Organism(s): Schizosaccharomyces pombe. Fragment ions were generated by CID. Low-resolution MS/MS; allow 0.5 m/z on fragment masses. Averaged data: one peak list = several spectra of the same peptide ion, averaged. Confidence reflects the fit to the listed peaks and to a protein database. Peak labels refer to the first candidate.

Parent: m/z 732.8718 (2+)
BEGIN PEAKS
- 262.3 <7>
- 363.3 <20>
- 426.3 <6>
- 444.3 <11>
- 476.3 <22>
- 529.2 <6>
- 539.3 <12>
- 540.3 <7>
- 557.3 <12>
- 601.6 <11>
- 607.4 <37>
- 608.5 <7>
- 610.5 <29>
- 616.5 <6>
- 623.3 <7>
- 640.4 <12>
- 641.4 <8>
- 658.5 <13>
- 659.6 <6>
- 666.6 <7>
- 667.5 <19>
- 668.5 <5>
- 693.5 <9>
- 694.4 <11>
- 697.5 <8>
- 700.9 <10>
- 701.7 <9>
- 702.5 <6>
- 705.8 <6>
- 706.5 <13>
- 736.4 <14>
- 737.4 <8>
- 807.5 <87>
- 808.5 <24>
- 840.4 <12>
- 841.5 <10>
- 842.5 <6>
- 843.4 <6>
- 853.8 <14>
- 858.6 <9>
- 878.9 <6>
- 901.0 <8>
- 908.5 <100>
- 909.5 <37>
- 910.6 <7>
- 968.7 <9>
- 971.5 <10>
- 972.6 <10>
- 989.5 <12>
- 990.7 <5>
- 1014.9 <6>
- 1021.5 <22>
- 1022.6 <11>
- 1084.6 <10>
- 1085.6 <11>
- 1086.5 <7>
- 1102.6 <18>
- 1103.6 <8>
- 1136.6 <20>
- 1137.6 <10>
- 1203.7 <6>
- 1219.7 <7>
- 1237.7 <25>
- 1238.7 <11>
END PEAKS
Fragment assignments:
262.3	y2+ +SR
363.3	y3+ +T
476.3	y4+ +I
607.4	y5+ +M
736.4	y6+ +E
807.5	y7+ +A
908.5	y8+ +T
1021.5	y9+ +L
1136.6	y10+ +D
1237.7	y11+ +T
444.3	b4+
557.3	b5+ +L
658.5	b6+ +T
858.6	b8+ +AE
989.5	b9+ +M
1102.6	b10+ +I
1203.7	b11+ +T
1219.7	y11-H2O+
610.5	y11-H2O++
667.5	y12-H2O++
426.3	b4-H2O+
539.3	b5-H2O+
640.4	b6-H2O+
840.4	b8-H2O+
971.5	b9-H2O+
1084.6	b10-H2O+
1085.6	b10-NH3+
608.5	y5+ M+1
659.6	b6+ M+1
737.4	y6+ M+1
808.5	y7+ M+1
909.5	y8+ M+1
1022.6	y9+ M+1
1086.5	b10-NH3+ M+1
1103.6	b10+ M+1
1137.6	y10+ M+1
1238.7	y11+ M+1
Putative peptide: LNTDLTAEMITSR
Certainty: very strong
Alternatives: n/a
Calculated monoisotopic mass: 1463.7290 Da
Matched intensity: 76%
Protein: Phenylalanine--tRNA ligase alpha subunit (frs2, O42870)
Protein positions: 187-199
Organism: Schizosaccharomyces pombe
Order not shown by the fragments: L1-N2, S12-R13